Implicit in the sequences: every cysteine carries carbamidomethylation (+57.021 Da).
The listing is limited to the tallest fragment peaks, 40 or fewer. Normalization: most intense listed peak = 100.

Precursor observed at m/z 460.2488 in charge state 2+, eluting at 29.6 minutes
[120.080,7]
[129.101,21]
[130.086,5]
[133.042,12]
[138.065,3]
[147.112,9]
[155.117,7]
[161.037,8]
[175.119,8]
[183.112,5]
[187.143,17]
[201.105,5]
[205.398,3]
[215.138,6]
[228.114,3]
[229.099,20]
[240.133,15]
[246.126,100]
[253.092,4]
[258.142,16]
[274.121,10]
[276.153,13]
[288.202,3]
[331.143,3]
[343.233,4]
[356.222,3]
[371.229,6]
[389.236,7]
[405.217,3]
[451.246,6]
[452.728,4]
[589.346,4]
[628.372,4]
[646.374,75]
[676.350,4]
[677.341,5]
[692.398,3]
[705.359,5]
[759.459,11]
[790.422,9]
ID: CIGSLIEK (firm)
Modified residues: only the fixed ones
Formula: C39H70N10O13S
Explained intensity: 66%
Bonds covered: 6 of 7
Organism: Caenorhabditis elegans
Order taken from the database: S4-L5
Assignments: y1 147.112, y2 276.153, y3 389.236, y5 589.346, y6 646.374, y7 759.459, b2 274.121, b3 331.143, y1-H2O 129.101, y1-NH3 130.086, y2-H2O 258.142, y3-H2O 371.229, y6-H2O 628.372, a1 133.042, a2 246.126, prec-H2O++ 451.246

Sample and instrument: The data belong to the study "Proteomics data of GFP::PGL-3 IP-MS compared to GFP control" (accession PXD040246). The sample was obtained from Caenorhabditis elegans. Recorded for this sample: material: embryos; treatment: heat stress (26 °C); extract: GFP-Trap immunoprecipitation. Proteins were cut into peptides with trypsin. The spectra come from Orbitrap Exploris 480, and fragmentation was by HCD.